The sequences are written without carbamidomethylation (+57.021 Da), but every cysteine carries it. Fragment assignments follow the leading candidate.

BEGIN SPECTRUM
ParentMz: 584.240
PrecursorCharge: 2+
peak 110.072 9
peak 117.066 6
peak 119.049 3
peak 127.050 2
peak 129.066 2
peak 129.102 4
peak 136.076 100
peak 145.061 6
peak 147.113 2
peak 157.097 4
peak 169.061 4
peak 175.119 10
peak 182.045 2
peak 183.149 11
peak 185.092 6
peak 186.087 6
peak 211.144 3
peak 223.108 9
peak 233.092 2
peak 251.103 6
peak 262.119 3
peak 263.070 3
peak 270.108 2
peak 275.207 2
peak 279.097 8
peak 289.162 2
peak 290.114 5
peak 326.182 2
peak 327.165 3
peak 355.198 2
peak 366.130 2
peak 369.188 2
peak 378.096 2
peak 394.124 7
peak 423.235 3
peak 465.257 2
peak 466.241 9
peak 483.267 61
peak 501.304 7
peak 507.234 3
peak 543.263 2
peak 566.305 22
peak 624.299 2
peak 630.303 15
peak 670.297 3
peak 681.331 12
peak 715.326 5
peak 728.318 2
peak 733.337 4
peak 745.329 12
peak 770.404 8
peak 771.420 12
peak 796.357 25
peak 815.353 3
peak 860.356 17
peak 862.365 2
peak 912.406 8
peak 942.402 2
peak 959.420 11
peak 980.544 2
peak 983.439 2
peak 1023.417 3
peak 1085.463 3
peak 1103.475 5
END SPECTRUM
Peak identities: a2 117.07, b2-H2O 127.05, immonium Y 136.08, b2 145.06, y1 175.12, internal-SY-CO 223.11, internal-SY-H2O 233.09, internal-SY 251.10, internal-DM[Oxidation] 263.07, internal-YD 279.10, y2 289.16, b3-H2O 290.11, internal-SYD 366.13, y3-NH3 369.19, internal-DDM[Oxidation] 378.10, internal-YDD 394.12, y4-H2O 465.26, y4-NH3 466.24, y4 483.27, y5-CH4SO 566.31, y5 630.30, y6-CH4SO 681.33, y6 745.33, y7-CH4SO 796.36, y7 860.36, y8-CH4SO 959.42, y8 1023.42
Putative peptide: GSYDDM[Oxidation]PPNR, probability 0.99
Molecular formula: C47H70N14O19S
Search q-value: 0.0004
Precursor neutral mass: 1166.465 Da
Stretches of unproven order: G1-S2

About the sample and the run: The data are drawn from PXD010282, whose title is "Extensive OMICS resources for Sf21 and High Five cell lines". Organisms in this study: Spodoptera frugiperda and Trichoplusia ni. Experimental condition: strain: Sf21; material: cells; extract: tryptic peptides, high pH reversed-phase prefractionated; method: MaxQuant Andromeda peak list, HCD FTMS. Protease: trypsin. Fragment m/z values are singly charged equivalents where a charge could be assigned, and as recorded otherwise.